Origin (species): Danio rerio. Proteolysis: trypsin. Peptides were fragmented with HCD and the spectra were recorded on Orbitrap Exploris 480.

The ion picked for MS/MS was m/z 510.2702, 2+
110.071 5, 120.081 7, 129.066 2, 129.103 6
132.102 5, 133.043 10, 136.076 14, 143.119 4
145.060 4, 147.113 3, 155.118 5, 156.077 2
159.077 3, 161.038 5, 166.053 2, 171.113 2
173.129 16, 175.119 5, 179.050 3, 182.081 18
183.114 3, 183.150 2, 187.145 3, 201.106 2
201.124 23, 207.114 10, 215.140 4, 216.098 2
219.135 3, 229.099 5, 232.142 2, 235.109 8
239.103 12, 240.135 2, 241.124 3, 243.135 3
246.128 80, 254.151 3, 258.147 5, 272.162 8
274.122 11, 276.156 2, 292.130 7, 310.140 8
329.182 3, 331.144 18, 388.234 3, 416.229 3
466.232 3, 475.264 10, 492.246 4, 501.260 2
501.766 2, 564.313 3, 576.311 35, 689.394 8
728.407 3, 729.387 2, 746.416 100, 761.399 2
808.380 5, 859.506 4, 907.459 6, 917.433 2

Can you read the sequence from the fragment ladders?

The precursor m/z of 510.2702 at charge 2+ translates to a neutral mass of 1018.526 Da.

For the y series, read from the C-terminus and start from water plus a proton (19.018):
y1 175.119: +156.101 = R
y2 232.142: +57.023 = G
y ion 388.234: +156.092 = a gap, perhaps R, or G + V
y ion 475.264: +87.030 = S
y ion 576.311: +101.047 = T
y ion 689.394: +113.083 = L/I
y ion 746.416: +57.022 = G
y ion 859.506: +113.090 = L/I
How far from the last y ion to MH+? 160.03 = C(+57.02)

b series, read from the N-terminus, beginning at a proton (1.007):
b2 274.122: +273.115 = a gap, perhaps C(+57.02) + L/I, or S + W
b3 331.144: +57.022 = G

Putting the steps together: C(cam)LGLTS[156.092 Da]GR. This is not a full sequence. Any L could be I.

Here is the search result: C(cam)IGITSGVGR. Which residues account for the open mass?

- GV: calculated 156.090, observed 156.092
The whole peptide comes to 1018.523 Da, against 1018.526 measured.

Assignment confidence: 0.99
Marked peaks:
133.043 a1
143.119 int IG-CO
145.060 int SG
171.113 int IG
175.119 y1
187.145 int IT-CO
215.140 int IT
232.142 y2
246.128 a2
254.151 int GIT-H2O
272.162 int GIT
274.122 b2
331.144 b3
388.234 y4
475.264 y5
501.260 prec-H2O++
501.766 prec-H2O++ isotope
576.311 y6
689.394 y7
728.407 y8-H2O
729.387 y8-NH3
746.416 y8
859.506 y9